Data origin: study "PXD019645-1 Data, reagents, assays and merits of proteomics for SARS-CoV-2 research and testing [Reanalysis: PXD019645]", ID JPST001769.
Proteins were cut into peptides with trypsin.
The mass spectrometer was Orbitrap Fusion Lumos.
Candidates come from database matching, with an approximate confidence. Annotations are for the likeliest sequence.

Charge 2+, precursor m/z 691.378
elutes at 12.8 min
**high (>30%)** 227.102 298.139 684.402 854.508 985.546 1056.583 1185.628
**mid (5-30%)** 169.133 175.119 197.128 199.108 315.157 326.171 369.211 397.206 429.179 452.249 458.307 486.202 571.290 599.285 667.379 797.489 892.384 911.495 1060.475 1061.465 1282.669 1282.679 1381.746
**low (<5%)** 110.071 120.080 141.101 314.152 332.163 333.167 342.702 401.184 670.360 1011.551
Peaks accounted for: 175.119 [y1 +R], 458.307 [y4 +AVL], 684.402 [y6 +PE], 342.702 [y6^2+], 797.489 [y7 +L], 854.508 [y8 +G], 985.546 [y9 +M], 1056.583 [y10 +A], 1185.628 [y11 +E], 1282.679 [y12 +P], 197.128 [b2 +VP], 326.171 [b3 +E], 397.206 [b4 +A], 667.379 [y6-NH3], 169.133 [a2], 369.211 [a4], 1381.746 [p], 199.108 [internal PE-CO], 227.102 [internal PE], 298.139 [internal PEA], 429.179 [internal PEAM], 486.202 [internal PEAMG], 599.285 [internal PEAMGL]
Possible identities:
1. VPEAMGLPEAVLR 99%
Mods: none
Molecular formula: C61H104N16O18S
Intensity explained: 85%
Backbone bonds with an ion: 9 of 12
Neutral mass: 1380.741 Da
Order taken from the database: P8-E9, A10-L12